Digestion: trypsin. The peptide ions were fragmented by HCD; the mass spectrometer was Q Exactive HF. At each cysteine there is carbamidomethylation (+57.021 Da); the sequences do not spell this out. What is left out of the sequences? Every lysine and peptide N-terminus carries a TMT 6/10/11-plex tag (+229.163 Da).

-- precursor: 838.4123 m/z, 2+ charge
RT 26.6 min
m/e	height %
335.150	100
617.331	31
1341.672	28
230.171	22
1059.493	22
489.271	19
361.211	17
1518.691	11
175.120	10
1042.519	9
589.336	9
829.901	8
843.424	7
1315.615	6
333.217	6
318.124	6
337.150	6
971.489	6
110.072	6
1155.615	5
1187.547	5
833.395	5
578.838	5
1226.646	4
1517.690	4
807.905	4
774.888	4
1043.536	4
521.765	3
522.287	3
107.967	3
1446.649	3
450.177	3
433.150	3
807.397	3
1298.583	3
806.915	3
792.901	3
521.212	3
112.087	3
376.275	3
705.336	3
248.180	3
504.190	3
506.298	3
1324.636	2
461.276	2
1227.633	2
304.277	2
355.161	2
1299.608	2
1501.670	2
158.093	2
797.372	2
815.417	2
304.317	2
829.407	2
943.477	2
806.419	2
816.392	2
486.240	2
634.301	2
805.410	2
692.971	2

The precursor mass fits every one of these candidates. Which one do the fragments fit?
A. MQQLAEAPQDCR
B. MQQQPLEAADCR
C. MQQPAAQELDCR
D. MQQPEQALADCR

Answer: D

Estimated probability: 99%
Annotation: 335.150: y2, 617.331: b3, 1341.672: b10, 230.171: whole tag, 1059.493: y9, 489.271: b2, 361.211: b1, 175.120: y1, 1042.519: b7, 589.336: a3, 829.901: prec-17^2+, 843.424: b5, 1315.615: y11, 333.217: a1, 318.124: y2-17, 337.150: QPE-18 internal, 971.489: b6, 1155.615: b8, 1187.547: y10, 833.395: y7, 1226.646: b9, 450.177: y3, 433.150: y3-17, 1298.583: y11-17, 521.212: y4, 112.087: R-17 immonium, 705.336: y6, 504.190: y4-17, 1324.636: b10-17, 461.276: a2, 355.161: QPE internal, 158.093: y1-17, 829.407: prec-18^2+, 634.301: y5